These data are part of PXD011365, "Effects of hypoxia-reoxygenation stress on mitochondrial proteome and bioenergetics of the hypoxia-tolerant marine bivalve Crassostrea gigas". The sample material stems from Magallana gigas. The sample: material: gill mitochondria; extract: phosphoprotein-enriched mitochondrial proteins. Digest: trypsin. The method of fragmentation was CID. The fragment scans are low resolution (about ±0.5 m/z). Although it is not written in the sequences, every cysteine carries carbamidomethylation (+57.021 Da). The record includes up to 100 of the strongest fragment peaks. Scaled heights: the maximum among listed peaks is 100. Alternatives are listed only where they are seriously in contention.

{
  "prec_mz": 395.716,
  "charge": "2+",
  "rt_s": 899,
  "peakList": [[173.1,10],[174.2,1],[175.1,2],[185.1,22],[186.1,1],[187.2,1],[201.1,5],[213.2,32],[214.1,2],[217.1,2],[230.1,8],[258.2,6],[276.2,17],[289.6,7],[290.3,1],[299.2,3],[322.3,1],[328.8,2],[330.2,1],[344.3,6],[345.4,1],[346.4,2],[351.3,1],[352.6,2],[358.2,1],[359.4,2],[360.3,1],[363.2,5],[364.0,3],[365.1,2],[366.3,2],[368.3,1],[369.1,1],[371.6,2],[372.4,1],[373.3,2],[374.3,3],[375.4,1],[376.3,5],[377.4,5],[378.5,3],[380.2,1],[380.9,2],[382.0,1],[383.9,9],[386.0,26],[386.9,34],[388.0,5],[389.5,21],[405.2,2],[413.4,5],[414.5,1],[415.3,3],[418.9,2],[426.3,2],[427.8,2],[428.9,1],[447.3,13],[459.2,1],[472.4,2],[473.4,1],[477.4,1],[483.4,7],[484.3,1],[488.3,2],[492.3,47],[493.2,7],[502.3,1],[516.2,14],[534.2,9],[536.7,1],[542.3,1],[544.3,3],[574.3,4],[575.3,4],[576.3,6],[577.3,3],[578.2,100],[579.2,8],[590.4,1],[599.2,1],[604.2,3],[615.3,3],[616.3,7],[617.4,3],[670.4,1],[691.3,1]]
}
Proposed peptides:
* VIMASNR (99%)
PTMs: none
Molecular formula: C32H59N11O10S
Share of listed intensity explained: 42%
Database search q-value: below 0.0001
Measured neutral mass: 789.417 Da
Residues whose order the peaks leave open: V1-I2, S5-N6
Ions assigned: y1 at 175.1, a2 at 185.1, b2 at 213.2, b3 at 344.3, y3 at 376.3, precursor-18(2+) at 386.9, b4 at 415.3, y4 at 447.3, y5 at 578.2, y5+i at 579.2, b6 at 616.3, b6+i at 617.4